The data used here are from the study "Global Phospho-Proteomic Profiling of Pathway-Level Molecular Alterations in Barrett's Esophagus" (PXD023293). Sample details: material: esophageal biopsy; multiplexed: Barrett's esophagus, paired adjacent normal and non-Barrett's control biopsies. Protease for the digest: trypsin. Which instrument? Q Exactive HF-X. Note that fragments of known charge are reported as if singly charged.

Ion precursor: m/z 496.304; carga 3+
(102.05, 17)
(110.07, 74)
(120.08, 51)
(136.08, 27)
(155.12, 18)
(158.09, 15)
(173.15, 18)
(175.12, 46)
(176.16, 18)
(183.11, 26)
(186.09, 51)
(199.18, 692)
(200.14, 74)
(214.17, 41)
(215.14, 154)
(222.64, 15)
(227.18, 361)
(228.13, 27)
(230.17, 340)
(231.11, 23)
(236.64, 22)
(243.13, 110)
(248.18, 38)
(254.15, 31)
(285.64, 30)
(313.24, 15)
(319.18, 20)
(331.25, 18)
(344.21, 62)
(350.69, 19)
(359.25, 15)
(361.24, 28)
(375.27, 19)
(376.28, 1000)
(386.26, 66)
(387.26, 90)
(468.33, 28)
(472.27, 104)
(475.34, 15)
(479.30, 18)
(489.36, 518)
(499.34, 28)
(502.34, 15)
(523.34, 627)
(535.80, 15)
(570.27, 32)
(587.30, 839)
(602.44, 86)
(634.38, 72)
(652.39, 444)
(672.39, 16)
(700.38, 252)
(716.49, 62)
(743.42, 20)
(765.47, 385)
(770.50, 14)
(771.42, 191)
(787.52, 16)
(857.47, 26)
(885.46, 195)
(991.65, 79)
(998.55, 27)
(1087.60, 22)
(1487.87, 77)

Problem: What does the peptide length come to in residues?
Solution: It contains 9 residues.

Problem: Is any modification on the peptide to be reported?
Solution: Yes. On the peptide: a TMT 6/10/11-plex tag on the N-terminus and a TMT 6/10/11-plex tag on K9.

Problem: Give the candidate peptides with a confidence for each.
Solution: (+229.16)-NQDLANLIK(+229.16)
Match probability: 99%

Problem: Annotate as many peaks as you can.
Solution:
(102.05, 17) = ?
(110.07, 74) = ?
(120.08, 51) = ?
(136.08, 27) = ?
(155.12, 18) = ?
(158.09, 15) = int. AN-CO
(173.15, 18) = ?
(175.12, 46) = ?
(176.16, 18) = ?
(183.11, 26) = ?
(186.09, 51) = int. AN
(199.18, 692) = int. LI-CO
(200.14, 74) = int. NL-CO
(214.17, 41) = ?
(215.14, 154) = ?
(222.64, 15) = ?
(227.18, 361) = int. LI
(228.13, 27) = int. NL
(230.17, 340) = whole tag
(231.11, 23) = ?
(236.64, 22) = ?
(243.13, 110) = ?
(248.18, 38) = ?
(254.15, 31) = ?
(285.64, 30) = ?
(313.24, 15) = ?
(319.18, 20) = ?
(331.25, 18) = ?
(344.21, 62) = b1
(350.69, 19) = ?
(359.25, 15) = y1-NH3
(361.24, 28) = ?
(375.27, 19) = ?
(376.28, 1000) = y1
(386.26, 66) = ?
(387.26, 90) = ?
(468.33, 28) = ?
(472.27, 104) = b2
(475.34, 15) = ?
(479.30, 18) = ?
(489.36, 518) = y2
(499.34, 28) = ?
(502.34, 15) = ?
(523.34, 627) = ?
(535.80, 15) = ?
(570.27, 32) = b3-NH3
(587.30, 839) = b3
(602.44, 86) = y3
(634.38, 72) = ?
(652.39, 444) = ?
(672.39, 16) = a4
(700.38, 252) = b4
(716.49, 62) = y4
(743.42, 20) = a5
(765.47, 385) = ?
(770.50, 14) = y5-NH3
(771.42, 191) = b5
(787.52, 16) = y5
(857.47, 26) = a6
(885.46, 195) = b6
(991.65, 79) = ?
(998.55, 27) = b7
(1087.60, 22) = ?
(1487.87, 77) = ?

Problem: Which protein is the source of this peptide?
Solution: Sciellin (SCEL, O95171), residues 505 to 513.